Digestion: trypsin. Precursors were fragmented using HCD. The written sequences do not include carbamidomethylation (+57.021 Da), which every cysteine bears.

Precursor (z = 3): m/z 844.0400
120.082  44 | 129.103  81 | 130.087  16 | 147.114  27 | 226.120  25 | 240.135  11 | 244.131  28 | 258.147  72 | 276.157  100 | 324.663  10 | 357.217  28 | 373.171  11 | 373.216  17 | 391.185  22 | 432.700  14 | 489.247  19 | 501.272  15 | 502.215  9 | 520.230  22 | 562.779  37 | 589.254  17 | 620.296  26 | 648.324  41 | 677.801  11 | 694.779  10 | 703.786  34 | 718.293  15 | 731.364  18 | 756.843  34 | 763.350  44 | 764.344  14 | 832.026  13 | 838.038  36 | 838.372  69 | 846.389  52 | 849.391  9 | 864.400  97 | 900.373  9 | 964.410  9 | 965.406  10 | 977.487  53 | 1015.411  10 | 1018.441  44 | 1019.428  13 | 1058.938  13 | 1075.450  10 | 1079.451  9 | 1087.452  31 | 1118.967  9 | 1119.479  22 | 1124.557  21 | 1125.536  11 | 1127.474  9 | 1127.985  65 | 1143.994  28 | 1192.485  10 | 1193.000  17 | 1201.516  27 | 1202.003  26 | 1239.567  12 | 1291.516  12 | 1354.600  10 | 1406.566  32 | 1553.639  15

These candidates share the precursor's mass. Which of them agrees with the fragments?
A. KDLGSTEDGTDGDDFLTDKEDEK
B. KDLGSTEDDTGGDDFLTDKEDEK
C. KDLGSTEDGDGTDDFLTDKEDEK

KDLGSTEDGDGTDDFLTDKEDEK (C). b and y ions that find a matching peak: 35 for A, 35 for B and 37 for C.

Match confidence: 0.99
Explained peaks:
* 147.114 = y1+
* 276.157 = y2+
* 391.185 = y3+
* 520.230 = y4+
* 648.324 = y5+
* 324.663 = y5++
* 763.350 = y6+
* 864.400 = y7+
* 432.700 = y7++
* 977.487 = y8+
* 489.247 = y8++
* 1124.557 = y9+
* 562.779 = y9++
* 1239.567 = y10+
* 620.296 = y10++
* 1354.600 = y11+
* 677.801 = y11++
* 756.843 = y13++
* 900.373 = y16++
* 1015.411 = y18++
* 1058.938 = y19++
* 1087.452 = y20++
* 1143.994 = y21++
* 1201.516 = y22++
* 244.131 = b2+
* 357.217 = b3+
* 501.272 = b5+
* 731.364 = b7+
* 846.389 = b8+
* 1018.441 = b10+
* 1075.450 = b11+
* 1291.516 = b13+
* 1406.566 = b14+
* 703.786 = b14++
* 1553.639 = b15+
* 1127.985 = b21++
* 1192.485 = b22++
* 129.103 = y1-H2O+
* 130.087 = y1-NH3+
* 258.147 = y2-H2O+
* 373.171 = y3-H2O+
* 502.215 = y4-H2O+
* 1193.000 = y22-NH3++
* 226.120 = b2-H2O+
* 694.779 = b14-H2O++
* 1118.967 = b21-H2O++
* 1119.479 = b21-NH3++
* 838.038 = parent-H2O+++
* 838.372 = parent-NH3+++
* 120.082 = immonium F